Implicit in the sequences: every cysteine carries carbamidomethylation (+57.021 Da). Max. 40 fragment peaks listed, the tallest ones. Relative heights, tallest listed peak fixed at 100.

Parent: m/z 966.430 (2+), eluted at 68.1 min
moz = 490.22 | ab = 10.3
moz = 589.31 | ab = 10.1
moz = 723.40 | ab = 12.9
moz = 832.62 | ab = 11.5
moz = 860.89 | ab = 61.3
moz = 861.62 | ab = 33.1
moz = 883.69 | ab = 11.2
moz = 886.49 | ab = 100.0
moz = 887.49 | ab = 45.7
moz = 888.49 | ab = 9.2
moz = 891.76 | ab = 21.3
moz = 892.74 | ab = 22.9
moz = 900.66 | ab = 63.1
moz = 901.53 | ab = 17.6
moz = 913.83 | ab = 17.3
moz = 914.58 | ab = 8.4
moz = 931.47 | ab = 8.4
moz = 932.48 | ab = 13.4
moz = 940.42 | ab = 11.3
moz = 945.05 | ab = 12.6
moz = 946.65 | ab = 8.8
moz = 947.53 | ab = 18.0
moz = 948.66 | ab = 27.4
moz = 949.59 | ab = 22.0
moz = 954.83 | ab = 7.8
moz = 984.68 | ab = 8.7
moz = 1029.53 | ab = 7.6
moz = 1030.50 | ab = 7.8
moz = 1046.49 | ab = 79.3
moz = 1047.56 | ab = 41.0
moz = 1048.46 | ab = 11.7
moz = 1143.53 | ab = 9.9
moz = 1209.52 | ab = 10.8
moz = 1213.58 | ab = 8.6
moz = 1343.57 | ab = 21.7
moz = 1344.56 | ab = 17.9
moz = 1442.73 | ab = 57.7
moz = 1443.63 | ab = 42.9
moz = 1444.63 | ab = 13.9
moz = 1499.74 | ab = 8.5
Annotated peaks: 886.49 [b7]; 1046.49 [y9]; 900.66 [b15^2+]; 1442.73 [b12]; 887.49 [b7 isotope]; 1443.63 [b12 isotope]; 1047.56 [y9 isotope]; 1343.57 [b11]; 1344.56 [b11 isotope]; 932.48 [y8-NH3]; 723.40 [b6]; 1209.52 [y10]; 490.22 [y4]; 589.31 [y5]; 1143.53 [b9]; 1499.74 [b13]; 931.47 [y8-H2O]; 1029.53 [y9-NH3]
Suggested sequence: LHLDEDYPCSLVGNWN
ID confidence: secure
Matched intensity: 60%; Bonds covered: 7 of 15; Protein match: Protein NipSnap homolog 1 (Nipsnap1, O55125); Position in protein: 98-113; Species: Mus musculus; Precursor neutral mass: 1930.845 Da; Order taken from the database: L1-D6, P8-C9, S10-L11, N14-W15

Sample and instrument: This sample is of Mus musculus origin. The sample: run type: fraction series; material: brain; extract: whole proteome, in-gel tryptic digest; fraction: 10. Peptides were generated by digestion with trypsin. MS/MS on LTQ Orbitrap, fragmentation by CID. The fragment scans are low resolution (about ±0.5 m/z).